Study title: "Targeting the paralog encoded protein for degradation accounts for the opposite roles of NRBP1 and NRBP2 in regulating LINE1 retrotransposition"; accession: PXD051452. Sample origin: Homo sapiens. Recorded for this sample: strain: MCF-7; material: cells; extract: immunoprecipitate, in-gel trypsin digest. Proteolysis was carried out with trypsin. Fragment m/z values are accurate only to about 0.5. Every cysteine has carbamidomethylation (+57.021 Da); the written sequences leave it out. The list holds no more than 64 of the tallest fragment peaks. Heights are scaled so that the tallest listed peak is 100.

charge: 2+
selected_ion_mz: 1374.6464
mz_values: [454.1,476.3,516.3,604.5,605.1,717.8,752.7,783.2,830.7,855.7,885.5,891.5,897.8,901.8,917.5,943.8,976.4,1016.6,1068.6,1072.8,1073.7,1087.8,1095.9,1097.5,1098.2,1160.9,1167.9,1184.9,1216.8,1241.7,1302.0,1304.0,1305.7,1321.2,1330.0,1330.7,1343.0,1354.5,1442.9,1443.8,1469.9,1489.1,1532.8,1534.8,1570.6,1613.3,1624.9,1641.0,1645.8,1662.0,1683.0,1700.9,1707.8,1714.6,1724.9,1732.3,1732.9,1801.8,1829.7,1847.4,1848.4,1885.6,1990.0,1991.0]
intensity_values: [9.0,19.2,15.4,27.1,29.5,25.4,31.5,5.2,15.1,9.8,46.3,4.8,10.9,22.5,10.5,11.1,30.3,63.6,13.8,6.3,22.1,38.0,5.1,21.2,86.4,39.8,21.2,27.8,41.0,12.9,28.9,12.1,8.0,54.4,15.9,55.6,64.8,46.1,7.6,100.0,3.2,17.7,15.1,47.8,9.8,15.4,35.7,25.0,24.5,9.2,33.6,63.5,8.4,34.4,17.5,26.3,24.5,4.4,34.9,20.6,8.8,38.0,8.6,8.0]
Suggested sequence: LQM[Oxidation]EAGLCEEQLNQ[Deamidated]ADALLQSDVR
How sure: high
Mods: oxidation on M3 and deamidation on Q14
Formula: C112H186N32O44S2
Error: +1.5 ppm
Explained intensity: 32%
Bond coverage: 10 of 23
Protein: Plectin (PLEC, Q15149)
Protein positions: 538-561
Taxon: Homo sapiens
Residues whose order the peaks leave open: L1-L7, C8-E9, E10-Q11, D16-A17, S21-R24
Peak assignments: 1443.8 -> y13; 1016.6 -> y9; 1700.9 -> y15; 1330.7 -> y12; 1216.8 -> y11; 1087.8 -> y10; 1829.7 -> y16 or b16-18; 604.5 -> y5; 1732.9 -> b15; 476.3 -> y4; 1532.8 -> b13; 830.7 -> y7; 1662.0 -> b14; 1990.0 -> y17; 1991.0 -> y17 iso1; 1305.7 -> b11; 891.5 -> a8